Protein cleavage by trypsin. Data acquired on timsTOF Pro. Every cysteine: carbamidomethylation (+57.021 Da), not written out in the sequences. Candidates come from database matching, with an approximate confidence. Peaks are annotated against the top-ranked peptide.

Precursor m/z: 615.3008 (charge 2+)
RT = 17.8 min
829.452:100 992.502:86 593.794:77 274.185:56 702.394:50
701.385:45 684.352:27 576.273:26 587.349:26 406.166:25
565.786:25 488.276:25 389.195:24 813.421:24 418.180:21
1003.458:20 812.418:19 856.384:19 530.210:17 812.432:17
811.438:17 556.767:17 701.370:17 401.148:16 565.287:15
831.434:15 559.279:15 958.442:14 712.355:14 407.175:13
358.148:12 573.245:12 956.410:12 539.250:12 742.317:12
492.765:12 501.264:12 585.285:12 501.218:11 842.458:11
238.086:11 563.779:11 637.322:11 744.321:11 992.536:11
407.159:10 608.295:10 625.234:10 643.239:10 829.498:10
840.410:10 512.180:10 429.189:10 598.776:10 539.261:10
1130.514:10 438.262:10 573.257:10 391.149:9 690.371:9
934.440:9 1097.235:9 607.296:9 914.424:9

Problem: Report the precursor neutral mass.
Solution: 1228.587 Da, calculated as (m/z − 1.00728) × 2.

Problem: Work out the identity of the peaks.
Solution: 274.185 -> y2, 401.148 -> b3, 406.166 -> internal-YQN, 488.276 -> y4, 512.180 -> b4-NH3, 556.767 -> y9-NH3 2+, 565.287 -> y9 2+, 587.349 -> y5, 625.234 -> b5-H2O, 684.352 -> y6-NH3, 701.385 -> y6, 742.317 -> b6, 811.438 -> y7-H2O, 812.418 -> y7-NH3, 829.452 -> y7, 956.410 -> b8, 992.502 -> y8

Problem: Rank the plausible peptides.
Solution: (+43.01)-GHYQNVVDVR
Probability: 0.90
Alternatives: -